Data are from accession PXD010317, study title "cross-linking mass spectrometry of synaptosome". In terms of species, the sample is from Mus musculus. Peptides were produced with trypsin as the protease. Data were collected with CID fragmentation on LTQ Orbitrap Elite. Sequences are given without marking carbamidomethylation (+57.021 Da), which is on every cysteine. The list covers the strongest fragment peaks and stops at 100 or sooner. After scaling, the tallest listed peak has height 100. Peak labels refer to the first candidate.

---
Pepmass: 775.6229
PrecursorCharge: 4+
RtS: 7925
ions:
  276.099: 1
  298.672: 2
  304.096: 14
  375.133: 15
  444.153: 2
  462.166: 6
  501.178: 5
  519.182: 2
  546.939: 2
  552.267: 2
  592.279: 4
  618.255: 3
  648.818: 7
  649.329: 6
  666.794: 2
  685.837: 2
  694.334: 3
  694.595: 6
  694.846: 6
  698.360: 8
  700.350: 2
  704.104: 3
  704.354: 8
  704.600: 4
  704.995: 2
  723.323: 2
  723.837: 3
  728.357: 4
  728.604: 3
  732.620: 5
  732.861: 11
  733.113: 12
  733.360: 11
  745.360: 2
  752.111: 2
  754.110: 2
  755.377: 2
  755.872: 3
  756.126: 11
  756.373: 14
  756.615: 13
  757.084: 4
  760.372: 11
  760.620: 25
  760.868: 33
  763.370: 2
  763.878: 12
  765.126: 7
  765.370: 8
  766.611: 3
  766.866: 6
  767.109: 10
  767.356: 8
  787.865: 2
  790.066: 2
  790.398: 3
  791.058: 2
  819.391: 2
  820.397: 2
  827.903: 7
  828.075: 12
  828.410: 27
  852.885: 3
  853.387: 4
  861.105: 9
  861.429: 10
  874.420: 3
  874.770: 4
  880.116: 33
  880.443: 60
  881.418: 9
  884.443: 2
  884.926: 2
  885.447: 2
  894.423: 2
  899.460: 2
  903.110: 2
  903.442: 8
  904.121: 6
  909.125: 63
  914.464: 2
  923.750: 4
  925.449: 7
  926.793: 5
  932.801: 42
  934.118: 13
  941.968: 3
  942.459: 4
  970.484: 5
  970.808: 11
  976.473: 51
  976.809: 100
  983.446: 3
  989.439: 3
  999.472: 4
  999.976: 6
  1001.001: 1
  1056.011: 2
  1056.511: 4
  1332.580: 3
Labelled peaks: 298.67 [y4^2]; 592.28 [y9^2]; 648.82 [y10^2]; 698.36 [y11^2]; 763.88 [y12^2]; 827.90 [y13^2]; 552.27 [y13^3]; 884.44 [y14^2]; 941.97 [y15^2]; 999.47 [y16^2]; 1056.01 [y17^2]; 704.35 [y17^3]; 756.37 [y18^3]; 790.07 [y19^3]; 828.08 [y20^3]; 861.11 [y21^3]; 880.12 [y22^3]; 909.13 [y23^3]; 932.80 [y24^3]; 976.47 [y25^3]; 304.10 [b2]; 375.13 [b3]; 462.17 [b4]; 519.18 [b5]; 618.26 [b6]; 989.44 [b9]; 1332.58 [b12]; 666.79 [b12^2]; 852.89 [b15^2]; 694.33 [y5-17]; 755.38 [y12-17^2]; 819.39 [y13-17^2]; 444.15 [b4-18]; 501.18 [b5-18]; 276.10 [a2]; 790.40 [y19^3 iso1]; 828.41 [y20^3 iso1]; 853.39 [b15^2 iso1]; 880.44 [y22^3 iso1]; 976.81 [y25^3 iso1]; 999.98 [y16^2 iso1]; 1056.51 [y17^2 iso1]
Candidate: [Carbamyl]-EMASGVNTRIDDLQMVLNQTEDHRQR
P(correct): 85%
Modifications: carbamylation on the N-terminus | Elemental formula: C124H207N43O46S2 | Theoretical neutral mass: 3098.4622 Da | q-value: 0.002 | From protein: V-type proton ATPase 116 kDa subunit a 1 (Atp6v0a1, Q9Z1G4) | Residues: 263-288 | Order not fixed by the main ion series: N18-D22, H23-R26